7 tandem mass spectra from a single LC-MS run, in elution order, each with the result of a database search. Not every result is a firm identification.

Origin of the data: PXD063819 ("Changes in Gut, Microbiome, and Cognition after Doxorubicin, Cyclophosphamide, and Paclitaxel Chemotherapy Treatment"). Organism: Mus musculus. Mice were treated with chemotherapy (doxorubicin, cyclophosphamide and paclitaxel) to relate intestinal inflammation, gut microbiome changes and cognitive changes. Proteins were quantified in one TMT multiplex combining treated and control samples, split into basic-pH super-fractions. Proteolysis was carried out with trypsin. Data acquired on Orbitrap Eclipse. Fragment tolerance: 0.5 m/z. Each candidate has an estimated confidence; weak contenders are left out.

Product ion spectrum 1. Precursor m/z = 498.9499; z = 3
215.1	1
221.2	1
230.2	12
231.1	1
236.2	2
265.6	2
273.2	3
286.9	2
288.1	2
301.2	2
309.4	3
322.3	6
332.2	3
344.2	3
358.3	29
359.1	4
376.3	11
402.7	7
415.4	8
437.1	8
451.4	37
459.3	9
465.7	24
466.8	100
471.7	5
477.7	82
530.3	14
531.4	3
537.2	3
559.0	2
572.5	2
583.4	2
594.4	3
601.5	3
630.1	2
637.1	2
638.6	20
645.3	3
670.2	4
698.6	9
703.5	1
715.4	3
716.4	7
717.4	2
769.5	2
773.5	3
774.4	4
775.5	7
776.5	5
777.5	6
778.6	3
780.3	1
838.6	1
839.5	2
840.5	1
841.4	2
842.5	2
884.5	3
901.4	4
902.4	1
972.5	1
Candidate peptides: {"[+229.1629]-GTAIRDM[+15.9949]EK[+229.1629]": "35%", "[+229.1629]-RLTDADAM[+15.9949]K[+229.1629]": "5%", "another sequence or form": "60%"}
The fragments do not clearly separate these candidates.
Peaks accounted for (best match): 230.2 [b3++] | 358.3 [y1-H2O+] | 359.1 [y1-H2O+ iso1] | 376.3 [y1+] | 459.3 [b3+] | 572.5 [b4+]

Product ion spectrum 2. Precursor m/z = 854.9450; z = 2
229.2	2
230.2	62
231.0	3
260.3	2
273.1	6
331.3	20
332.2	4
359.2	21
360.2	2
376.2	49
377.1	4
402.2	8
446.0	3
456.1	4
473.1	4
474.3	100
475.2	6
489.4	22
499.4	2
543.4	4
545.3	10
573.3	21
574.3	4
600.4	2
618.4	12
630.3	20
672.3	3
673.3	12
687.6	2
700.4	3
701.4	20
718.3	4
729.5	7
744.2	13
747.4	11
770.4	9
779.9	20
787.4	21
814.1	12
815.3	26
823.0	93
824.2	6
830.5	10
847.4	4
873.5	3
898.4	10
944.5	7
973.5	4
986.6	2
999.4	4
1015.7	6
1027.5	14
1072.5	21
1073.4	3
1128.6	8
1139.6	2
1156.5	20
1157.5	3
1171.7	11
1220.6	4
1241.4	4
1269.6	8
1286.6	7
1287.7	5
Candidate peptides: {"[+229.1629]-EDVGANM[+15.9949]EEIK[+229.1629]": "99%"}
PTMs: a TMT 6/10/11-plex tag on the N-terminus, oxidation on M7 and a TMT 6/10/11-plex tag on K11
Molecular formula: C66[13C]8H123N15[15N]2O26S
Share of listed intensity explained: 45%
Stretches of unproven order: none
Peaks accounted for: 331.3 [a1+] | 359.2 [b1+] | 360.2 [b1+ iso1] | 376.2 [y1+] | 377.1 [y1+ iso1] | 456.1 [b2-H2O+] | 474.3 [b2+] | 475.2 [b2+ iso1] | 489.4 [y2+] | 545.3 [a3+] | 573.3 [b3+] | 574.3 [b3+ iso1] | 600.4 [y3-H2O+] | 618.4 [y3+] | 630.3 [b4+] | 701.4 [b5+] | 729.5 [y4-H2O+] | 747.4 [y4+] | 815.3 [b6+] | 944.5 [b7-H2O+] | 1220.6 [b9+]

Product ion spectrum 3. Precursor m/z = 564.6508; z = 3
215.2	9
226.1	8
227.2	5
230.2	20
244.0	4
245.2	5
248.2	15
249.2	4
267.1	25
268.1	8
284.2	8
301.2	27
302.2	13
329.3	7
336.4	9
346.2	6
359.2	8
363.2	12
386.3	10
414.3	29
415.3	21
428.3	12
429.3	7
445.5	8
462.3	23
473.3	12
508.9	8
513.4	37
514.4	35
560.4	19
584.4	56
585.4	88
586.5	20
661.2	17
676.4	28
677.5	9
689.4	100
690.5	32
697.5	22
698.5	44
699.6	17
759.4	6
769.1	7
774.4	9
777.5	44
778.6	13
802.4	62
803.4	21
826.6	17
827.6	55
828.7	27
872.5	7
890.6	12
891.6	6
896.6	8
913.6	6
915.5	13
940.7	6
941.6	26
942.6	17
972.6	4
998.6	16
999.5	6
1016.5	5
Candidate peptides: {"[+229.1629]-ENSEILTITVTSR": "99%"}
PTMs: a TMT 6/10/11-plex tag on the N-terminus
Molecular formula: C69[13C]4H127N18[15N]O26
Share of listed intensity explained: 37%
Stretches of unproven order: I8-T9, T11-R13
Peaks accounted for: 245.2 [y2-NH3+] | 346.2 [y3-NH3+] | 359.2 [b1+] | 363.2 [y3+] | 462.3 [y4+] | 473.3 [b2+] | 508.9 [b7++] | 560.4 [b3+] | 676.4 [y6+] | 677.5 [y6+ iso1] | 689.4 [b4+] | 690.5 [b4+ iso1] | 774.4 [a5+] | 777.5 [y7+] | 778.6 [y7+ iso1] | 802.4 [b5+] | 803.4 [b5+ iso1] | 890.6 [y8+] | 891.6 [y8+ iso1] | 915.5 [b6+] | 998.6 [b7-H2O+] | 1016.5 [b7+]

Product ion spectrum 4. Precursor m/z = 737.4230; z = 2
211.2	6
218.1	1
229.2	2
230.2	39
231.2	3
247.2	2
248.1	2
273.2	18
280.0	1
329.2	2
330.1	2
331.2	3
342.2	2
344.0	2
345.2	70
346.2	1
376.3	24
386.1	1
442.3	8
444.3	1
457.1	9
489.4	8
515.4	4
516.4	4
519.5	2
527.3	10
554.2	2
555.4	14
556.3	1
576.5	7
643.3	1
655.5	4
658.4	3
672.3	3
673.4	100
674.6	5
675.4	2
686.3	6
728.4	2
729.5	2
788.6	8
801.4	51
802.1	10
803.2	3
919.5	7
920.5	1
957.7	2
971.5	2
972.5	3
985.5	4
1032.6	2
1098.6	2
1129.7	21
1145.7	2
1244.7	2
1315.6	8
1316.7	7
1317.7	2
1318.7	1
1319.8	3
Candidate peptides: {"[+229.1629]-DPLMDPSLK[+229.1629]": "99%"}
PTMs: a TMT 6/10/11-plex tag on the N-terminus and a TMT 6/10/11-plex tag on K9
Molecular formula: C60[13C]8H114N12[15N]2O19S
Share of listed intensity explained: 68%
Stretches of unproven order: none
Peaks accounted for: 345.2 [b1+] | 376.3 [y1+] | 442.3 [b2+] | 489.4 [y2+] | 527.3 [a3+] | 555.4 [b3+] | 556.3 [b3+ iso1] | 576.5 [y3+] | 655.5 [y4-H2O+] | 658.4 [a4+] | 673.4 [y4+] | 674.6 [y4+ iso1] | 686.3 [b4+] | 728.4 [parent-H2O++] | 788.6 [y5+] | 801.4 [b5+] | 919.5 [y6+] | 920.5 [y6+ iso1] | 985.5 [b7+] | 1098.6 [b8+] | 1129.7 [y8+]

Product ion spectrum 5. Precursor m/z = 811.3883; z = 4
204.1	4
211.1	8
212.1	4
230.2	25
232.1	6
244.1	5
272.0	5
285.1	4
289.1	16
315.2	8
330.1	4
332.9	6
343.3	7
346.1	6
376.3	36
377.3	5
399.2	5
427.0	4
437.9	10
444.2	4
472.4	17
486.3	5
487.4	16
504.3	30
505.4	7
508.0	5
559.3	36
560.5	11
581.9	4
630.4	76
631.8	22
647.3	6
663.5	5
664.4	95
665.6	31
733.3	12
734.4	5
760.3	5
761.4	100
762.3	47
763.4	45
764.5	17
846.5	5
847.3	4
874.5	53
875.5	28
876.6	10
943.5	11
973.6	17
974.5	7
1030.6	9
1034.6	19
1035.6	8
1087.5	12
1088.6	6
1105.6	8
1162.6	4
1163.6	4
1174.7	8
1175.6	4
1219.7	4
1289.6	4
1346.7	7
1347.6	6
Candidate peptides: {"[+229.1629]-ITDAMIC[+57.0215]AGGSGASSC[+57.0215]QGDSGGPLVC[+57.0215]QK[+229.1629]": "99%"}
PTMs: a TMT 6/10/11-plex tag on the N-terminus, carbamidomethylation on C7, carbamidomethylation on C16, carbamidomethylation on C26 and a TMT 6/10/11-plex tag on K28
Molecular formula: C125[13C]8H222N36[15N]2O47S4
Share of listed intensity explained: 74%
Stretches of unproven order: M5-I6, S11-Q17, S20-G21
Peaks accounted for: 315.2 [a1+] | 332.9 [y3++] | 343.3 [b1+] | 376.3 [y1+] | 377.3 [y1+ iso1] | 437.9 [b6++] | 444.2 [b2+] | 486.3 [y2-H2O+] | 487.4 [y6++ or y2-NH3+] | 504.3 [y2+] | 505.4 [y2+ iso1] | 559.3 [b3+] | 560.5 [b3+ iso1] | 630.4 [b4+] | 647.3 [y3-NH3+] | 664.4 [y3+] | 733.3 [a5+] | 761.4 [b5+ or b14++] | 763.4 [y4+] | 764.5 [y4+ iso1] | 846.5 [a6+] | 874.5 [b6+] | 875.5 [b6+ iso1] | 876.6 [y5+] | 973.6 [y6+] | 974.5 [y6+ iso1] | 1030.6 [y7+] | 1034.6 [b7+] | 1035.6 [b7+ iso1] | 1087.5 [y8+ or b8-H2O+] | 1105.6 [b8+] | 1162.6 [b9+] | 1163.6 [b9+ iso1] | 1174.7 [y9+] | 1175.6 [y9+ iso1] | 1219.7 [b10+] | 1289.6 [y10+] | 1346.7 [y11+] | 1347.6 [y11+ iso1]

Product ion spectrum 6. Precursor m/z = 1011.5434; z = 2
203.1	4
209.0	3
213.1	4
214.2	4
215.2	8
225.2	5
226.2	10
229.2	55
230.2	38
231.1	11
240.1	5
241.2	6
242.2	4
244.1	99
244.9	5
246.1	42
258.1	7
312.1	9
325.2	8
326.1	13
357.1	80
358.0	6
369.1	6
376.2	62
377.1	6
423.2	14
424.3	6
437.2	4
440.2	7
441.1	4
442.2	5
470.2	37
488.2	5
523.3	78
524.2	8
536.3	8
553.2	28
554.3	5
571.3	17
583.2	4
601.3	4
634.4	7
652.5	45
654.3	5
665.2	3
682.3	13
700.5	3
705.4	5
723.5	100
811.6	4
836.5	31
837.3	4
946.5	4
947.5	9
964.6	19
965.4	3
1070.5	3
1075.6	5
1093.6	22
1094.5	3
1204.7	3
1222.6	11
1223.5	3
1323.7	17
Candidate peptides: no reliable match

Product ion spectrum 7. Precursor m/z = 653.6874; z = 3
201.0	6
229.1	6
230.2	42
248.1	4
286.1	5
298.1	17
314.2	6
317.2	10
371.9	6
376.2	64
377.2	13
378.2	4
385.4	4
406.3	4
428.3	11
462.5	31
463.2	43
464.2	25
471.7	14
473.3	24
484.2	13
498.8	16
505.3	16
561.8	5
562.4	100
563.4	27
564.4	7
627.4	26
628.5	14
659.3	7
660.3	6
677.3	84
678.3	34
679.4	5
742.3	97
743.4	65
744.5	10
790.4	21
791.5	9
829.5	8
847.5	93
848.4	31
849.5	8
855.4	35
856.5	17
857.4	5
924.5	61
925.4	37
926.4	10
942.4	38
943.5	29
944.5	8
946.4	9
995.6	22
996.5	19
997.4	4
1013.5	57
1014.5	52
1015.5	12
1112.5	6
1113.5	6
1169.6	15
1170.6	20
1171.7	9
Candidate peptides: {"[+229.1629]-SFYDLSAVGLDGEK[+229.1629]": "99%"}
PTMs: a TMT 6/10/11-plex tag on the N-terminus and a TMT 6/10/11-plex tag on K14
Molecular formula: C83[13C]8H141N17[15N]2O28
Share of listed intensity explained: 64%
Stretches of unproven order: F2-Y3
Peaks accounted for: 314.2 [b3++] | 317.2 [b1+] | 376.2 [y1+] | 377.2 [y1+ iso1] | 505.3 [y2+] | 562.4 [y3+] | 563.4 [y3+ iso1] | 627.4 [b3+] | 628.5 [b3+ iso1] | 659.3 [y4-H2O+] | 677.3 [y4+] | 678.3 [y4+ iso1] | 742.3 [b4+] | 790.4 [y5+] | 791.5 [y5+ iso1] | 829.5 [y6-H2O+] | 847.5 [y6+] | 848.4 [y6+ iso1] | 855.4 [b5+] | 856.5 [b5+ iso1] | 924.5 [b6-H2O+] | 925.4 [b6-H2O+ iso1] | 942.4 [b6+] | 943.5 [b6+ iso1] | 946.4 [y7+] | 1013.5 [b7+] | 1112.5 [b8+] | 1113.5 [b8+ iso1] | 1169.6 [b9+]